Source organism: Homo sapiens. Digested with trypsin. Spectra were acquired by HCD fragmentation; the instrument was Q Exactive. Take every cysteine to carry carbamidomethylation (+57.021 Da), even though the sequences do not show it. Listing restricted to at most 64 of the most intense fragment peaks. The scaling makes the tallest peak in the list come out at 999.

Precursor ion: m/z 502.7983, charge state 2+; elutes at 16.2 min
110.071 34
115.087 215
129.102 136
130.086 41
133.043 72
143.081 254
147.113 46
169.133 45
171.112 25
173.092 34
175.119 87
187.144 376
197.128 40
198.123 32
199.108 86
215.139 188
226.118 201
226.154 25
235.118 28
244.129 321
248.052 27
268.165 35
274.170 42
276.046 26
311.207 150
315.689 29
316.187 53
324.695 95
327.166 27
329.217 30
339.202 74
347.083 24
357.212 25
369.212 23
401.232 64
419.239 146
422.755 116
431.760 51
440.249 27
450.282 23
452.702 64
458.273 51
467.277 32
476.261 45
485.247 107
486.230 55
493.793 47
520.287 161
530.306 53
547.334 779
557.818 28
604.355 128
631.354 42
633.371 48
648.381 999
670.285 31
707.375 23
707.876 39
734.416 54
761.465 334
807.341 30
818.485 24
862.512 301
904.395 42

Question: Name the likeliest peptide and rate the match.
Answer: {"AATITPFRK": "near certain, 99%"}

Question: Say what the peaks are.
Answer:
| m/z | ion |
|---|---|
| 115.087 | a2 |
| 129.102 | y1-H2O |
| 130.086 | y1-NH3 |
| 143.081 | b2 |
| 147.113 | y1 |
| 171.112 | TP-CO internal |
| 173.092 | AT internal |
| 187.144 | TI-CO internal |
| 197.128 | TI-H2O internal |
| 199.108 | TP internal |
| 215.139 | TI internal |
| 226.118 | b3-H2O |
| 244.129 | b3 |
| 274.170 | y4++ |
| 315.689 | y5-H2O++ |
| 316.187 | TIT internal |
| 324.695 | y5++ |
| 329.217 | a4 |
| 339.202 | b4-H2O |
| 357.212 | b4 |
| 422.755 | y7-H2O++ |
| 431.760 | y7++ |
| 440.249 | b5-H2O |
| 450.282 | y3 |
| 458.273 | y8-H2O++ |
| 467.277 | y8++ |
| 493.793 | p-H2O++ |
| 530.306 | y4-NH3 |
| 547.334 | y4 |
| 631.354 | y5-NH3 |
| 648.381 | y5 |
| 761.465 | y6 |
| 862.512 | y7 |

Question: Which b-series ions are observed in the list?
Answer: b2, b3 and b4.

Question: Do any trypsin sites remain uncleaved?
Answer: 1, located after R8.